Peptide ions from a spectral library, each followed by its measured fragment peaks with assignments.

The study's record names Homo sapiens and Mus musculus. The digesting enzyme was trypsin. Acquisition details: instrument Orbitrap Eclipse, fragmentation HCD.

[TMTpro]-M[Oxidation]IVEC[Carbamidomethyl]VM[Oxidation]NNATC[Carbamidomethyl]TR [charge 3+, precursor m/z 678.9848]
120.081, 33; 143.118, 52; 147.076, 37; 158.092, 65 [y1-NH3]; 166.086, 79; 171.113, 35; 175.119, 214 [y1]; 180.632, 55;
181.061, 39; 181.477, 211; 198.087, 36; 199.071, 41; 207.113, 48; 217.064, 39; 226.629, 111; 229.093, 40 [NN internal];
232.111, 105; 233.180, 35; 237.174, 49; 244.075, 47; 253.191, 46; 259.140, 66 [y2-NH3]; 262.086, 123 [M[Oxidation]N internal]; 269.173, 117;
272.070, 44 [EC[Carbamidomethyl]-H2O internal]; 276.167, 95 [y2]; 283.171, 51; 290.081, 45 [EC[Carbamidomethyl] internal]; 298.140, 46; 305.215, 115 [cleaved tag]; 313.223, 79; 318.707, 229;
332.705, 175; 343.143, 43; 360.257, 42; 371.139, 42; 388.252, 205; 419.171, 100 [y3-NH3]; 436.197, 178 [y3]; 451.248, 54;
451.320, 69; 452.250, 906 [b1]; 473.341, 67; 501.336, 228 [b2-CH4SO]; 520.219, 48 [y4-NH3]; 537.245, 323 [y4]; 537.339, 192 [a2]; 564.331, 55;
565.334, 1000 [b2]; 572.409, 44; 590.272, 34 [y5-H2O]; 600.404, 201 [b3-CH4SO]; 601.349, 94; 608.282, 390 [y5]; 636.407, 69 [a3]; 657.891, 185;
663.400, 33; 664.402, 416 [b3]; 688.272, 69; 701.451, 40; 705.298, 94 [y6-NH3]; 722.325, 334 [y6]; 729.446, 283 [b4-CH4SO]; 758.415, 55;
765.449, 44 [a4]; 793.445, 446 [b4]; 798.467, 104; 802.314, 59; 815.436, 48; 816.439, 82; 819.341, 138 [y7-NH3]; 823.404, 37;
836.367, 547 [y7]; 845.447, 38; 847.336, 40; 848.366, 62; 861.479, 77; 862.466, 241; 889.476, 152 [b5-CH4SO]; 892.380, 61;
902.378, 174; 919.404, 599 [y8-CH4SO]; 925.480, 94 [a5]; 930.373, 91; 932.479, 153; 952.453, 36; 953.474, 237 [b5]; 966.376, 40 [y8-NH3];
983.402, 131 [y8]; 988.545, 36 [b6-CH4SO]; 1001.447, 50; 1018.472, 192 [y9-CH4SO]; 1045.563, 116; 1052.542, 53 [b6]; 1161.475, 62; 1178.502, 160 [y10-CH4SO];
1186.549, 37; 1289.532, 37; 1290.520, 59; 1307.545, 130 [y11-CH4SO]
Certainty: 99%

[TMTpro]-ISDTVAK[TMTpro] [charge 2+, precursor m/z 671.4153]
136.076, 59; 147.113, 155; 149.571, 50; 149.580, 50; 149.585, 49; 149.590, 105; 149.595, 142; 149.599, 105;
149.604, 293; 149.610, 361; 149.615, 185; 149.619, 129; 149.624, 138; 149.629, 75; 149.634, 72; 173.092, 62;
173.150, 52; 175.119, 60; 179.170, 100; 181.474, 386; 181.481, 91; 187.108, 50; 195.113, 53; 201.087, 230;
213.087, 106; 215.139, 103; 230.170, 491; 232.177, 168; 233.180, 467; 234.091, 54; 248.161, 185; 290.184, 48;
304.231, 66; 305.215, 720 [cleaved tag]; 310.209, 137; 314.171, 95; 358.735, 232; 359.237, 249; 362.237, 82; 376.252, 71;
388.288, 166; 390.304, 444 [a1]; 392.247, 163; 404.283, 56; 407.764, 52; 408.191, 182; 418.299, 609 [b1]; 420.242, 111;
434.257, 91; 447.326, 52; 451.320, 1000 [y1]; 463.321, 57; 475.320, 49; 491.316, 349; 505.331, 124 [b2]; 508.343, 50;
522.358, 703 [y2]; 564.404, 77; 565.363, 82; 590.384, 317; 604.363, 53; 605.366, 75; 619.411, 288; 620.358, 672 [b3];
621.426, 164 [y3]; 665.435, 48; 675.402, 62; 676.388, 79; 677.410, 83; 678.326, 85; 693.413, 72 [a4]; 703.396, 58 [b4-H2O];
716.464, 246; 717.466, 296; 719.427, 377; 721.406, 476 [b4]; 722.474, 343 [y4]; 776.450, 125; 792.479, 175 [a5]; 802.464, 235 [b5-H2O];
813.516, 120; 814.519, 148; 820.474, 602 [b5]; 837.502, 83 [y5]; 891.511, 271 [b6]; 909.523, 67; 916.553, 49; 924.534, 321 [y6];
934.561, 97; 1037.617, 133; 1109.646, 61; 1112.663, 112; 1162.677, 61; 1163.670, 85; 1168.701, 58; 1180.690, 488;
1183.699, 207; 1184.699, 269; 1185.701, 291; 1186.707, 443
Certainty: 98%

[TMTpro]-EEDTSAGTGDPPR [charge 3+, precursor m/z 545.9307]
125.071, 10; 141.066, 16 [SA-H2O internal]; 153.066, 29; 158.092, 21 [y1-NH3]; 159.076, 43 [SA internal]; 169.133, 45; 171.076, 44; 175.119, 265 [y1];
175.125, 12; 181.478, 120; 185.116, 24 [y3++]; 195.113, 15 [PP internal]; 197.128, 15; 198.087, 18 [SAG-H2O internal]; 199.071, 24; 203.139, 13;
212.139, 38; 213.123, 12; 216.098, 11 [SAG internal]; 227.066, 32; 230.170, 10; 233.181, 12; 241.082, 10; 255.145, 52 [y2-NH3];
256.092, 15; 272.172, 62 [y2]; 305.214, 37 [cleaved tag]; 309.192, 28; 312.177, 16; 313.114, 34; 324.664, 15; 333.178, 38;
338.662, 13; 340.172, 29; 341.169, 30 [y7-H2O++]; 347.175, 181; 351.214, 69 [y3-H2O]; 352.198, 102 [y3-NH3]; 353.264, 30; 354.170, 14;
367.188, 11; 369.224, 1000 [y3]; 381.185, 15; 381.704, 13; 384.151, 16; 385.219, 13; 386.695, 11; 387.188, 24;
395.701, 169; 406.261, 27 [a1]; 410.704, 15; 415.696, 60; 422.724, 15; 424.701, 28; 431.238, 45; 434.257, 212 [b1];
437.217, 10; 451.319, 11; 535.305, 29 [a2]; 541.273, 40 [y5]; 563.299, 180 [b2]; 579.301, 12; 580.259, 15; 606.342, 14;
642.320, 25 [y6]; 660.315, 16 [b3-H2O]; 665.348, 24; 676.316, 22; 678.326, 312 [b3]; 681.330, 26 [y7-H2O]; 693.342, 233; 699.341, 89 [y7];
735.346, 26; 751.378, 26 [a4]; 752.366, 15 [y8-H2O]; 761.363, 92 [b4-H2O]; 770.377, 34 [y8]; 779.373, 73 [b4]; 804.368, 18; 830.384, 34;
838.409, 34 [a5]; 848.394, 133 [b5-H2O]; 857.409, 11 [y9]; 861.467, 53; 866.405, 49 [b5]; 889.467, 13; 994.460, 11 [b7]
Certainty: 99%

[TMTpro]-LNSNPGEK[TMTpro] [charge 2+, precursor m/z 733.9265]
136.076, 66; 147.113, 36; 155.081, 40 [PG internal]; 173.150, 85; 175.119, 80; 179.170, 52; 181.476, 592; 202.082, 75 [NS internal];
212.103, 49 [NP internal]; 222.157, 37; 228.134, 48; 230.170, 743; 232.177, 102; 233.180, 204; 248.194, 65; 284.124, 62 [PGE internal];
304.231, 100; 305.215, 1000 [cleaved tag]; 316.126, 58 [NSN internal]; 323.225, 39; 388.288, 282; 390.304, 639 [a1]; 405.314, 33; 417.295, 35;
418.299, 993 [b1]; 430.229, 147; 434.257, 50; 435.325, 39; 451.320, 975 [y1]; 482.267, 41; 502.265, 42; 504.347, 124 [a2];
505.274, 189; 532.341, 699 [b2]; 548.373, 140; 552.367, 39; 562.294, 38; 562.353, 47 [y2-H2O]; 573.301, 113; 577.314, 109;
578.314, 179; 579.320, 260; 580.362, 285 [y2]; 591.378, 261 [a3]; 601.363, 92 [b3-H2O]; 619.373, 471 [b3]; 636.401, 41; 637.383, 261 [y3];
670.379, 33; 688.394, 173; 688.432, 34; 705.421, 527; 715.405, 191 [b4-H2O]; 716.388, 133 [b4-NH3]; 716.426, 145 [y4-H2O]; 725.413, 90 [precursor-NH3++];
745.347, 39; 751.428, 34; 790.413, 34; 830.466, 122 [b5]; 831.454, 114 [y5-NH3]; 848.478, 316 [y5]; 870.464, 69 [b6-NH3]; 887.488, 166 [b6];
894.442, 36; 895.432, 59; 917.499, 39 [y6-H2O]; 935.510, 247 [y6]; 971.510, 47; 988.536, 89 [a7]; 999.503, 54 [b7-NH3]; 1016.531, 290 [b7];
1017.515, 41; 1032.524, 79 [y7-NH3]; 1034.481, 228; 1034.545, 57; 1049.552, 250 [y7]; 1051.527, 50; 1060.520, 68; 1065.542, 34;
1082.558, 33; 1154.599, 34; 1156.607, 39; 1162.636, 120; 1237.675, 119; 1241.633, 38; 1276.687, 50; 1287.698, 36;
1288.691, 67; 1292.697, 117; 1293.698, 180; 1294.700, 262; 1305.641, 124; 1305.708, 160; 1306.646, 272; 1307.721, 33;
1308.662, 88; 1309.715, 225; 1310.717, 385; 1311.723, 594
Certainty: 95%